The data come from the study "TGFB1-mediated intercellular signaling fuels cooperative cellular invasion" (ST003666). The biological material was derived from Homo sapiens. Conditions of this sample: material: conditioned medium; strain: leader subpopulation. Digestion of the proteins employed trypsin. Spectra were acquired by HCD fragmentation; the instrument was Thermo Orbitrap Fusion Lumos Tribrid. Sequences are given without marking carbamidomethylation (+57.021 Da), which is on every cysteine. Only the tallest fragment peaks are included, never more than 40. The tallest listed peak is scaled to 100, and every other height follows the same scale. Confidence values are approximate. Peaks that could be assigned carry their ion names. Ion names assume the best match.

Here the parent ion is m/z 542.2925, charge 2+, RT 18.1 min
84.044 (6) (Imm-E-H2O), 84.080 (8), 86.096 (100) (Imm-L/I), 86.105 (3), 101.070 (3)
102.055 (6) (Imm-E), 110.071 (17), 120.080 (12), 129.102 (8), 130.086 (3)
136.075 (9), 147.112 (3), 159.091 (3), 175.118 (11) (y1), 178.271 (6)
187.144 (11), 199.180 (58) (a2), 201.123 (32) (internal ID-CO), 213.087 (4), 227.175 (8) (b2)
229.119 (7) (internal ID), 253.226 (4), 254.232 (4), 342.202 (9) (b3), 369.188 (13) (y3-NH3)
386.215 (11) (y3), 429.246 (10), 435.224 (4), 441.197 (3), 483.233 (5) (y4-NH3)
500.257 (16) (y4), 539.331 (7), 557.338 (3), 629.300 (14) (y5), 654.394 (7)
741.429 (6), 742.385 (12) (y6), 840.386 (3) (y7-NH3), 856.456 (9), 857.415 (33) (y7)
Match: LIDIENPNR (confident)
Modifications: none
Formula: C46H78N14O16
Error: -1.5 ppm
Matched intensity: 70%
Protein's organism: Homo sapiens
Observed mass: 1082.570 Da